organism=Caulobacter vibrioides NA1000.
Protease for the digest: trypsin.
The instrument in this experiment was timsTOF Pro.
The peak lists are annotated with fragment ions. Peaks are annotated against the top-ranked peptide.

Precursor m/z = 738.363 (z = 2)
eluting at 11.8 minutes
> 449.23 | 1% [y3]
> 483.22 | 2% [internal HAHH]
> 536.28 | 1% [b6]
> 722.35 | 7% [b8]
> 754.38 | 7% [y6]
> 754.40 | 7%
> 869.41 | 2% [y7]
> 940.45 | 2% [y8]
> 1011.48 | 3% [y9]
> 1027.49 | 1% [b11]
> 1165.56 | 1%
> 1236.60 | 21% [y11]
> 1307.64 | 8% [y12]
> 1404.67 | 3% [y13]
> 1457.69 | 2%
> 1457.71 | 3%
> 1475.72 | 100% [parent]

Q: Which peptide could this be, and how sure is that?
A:
1) APAPQAADPHAHHR (prob. 0.99)

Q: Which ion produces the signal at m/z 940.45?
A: The signal at m/z 940.45 corresponds to y8, namely the last 8 residues (ADPHAHHR), charge 1+.

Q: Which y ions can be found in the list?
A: y3, y6, y7, y8, y9, y11, y12 and y13.

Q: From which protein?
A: Copper resistance protein B (CCNA_01016, A0A0H3C699), residues 20 to 33.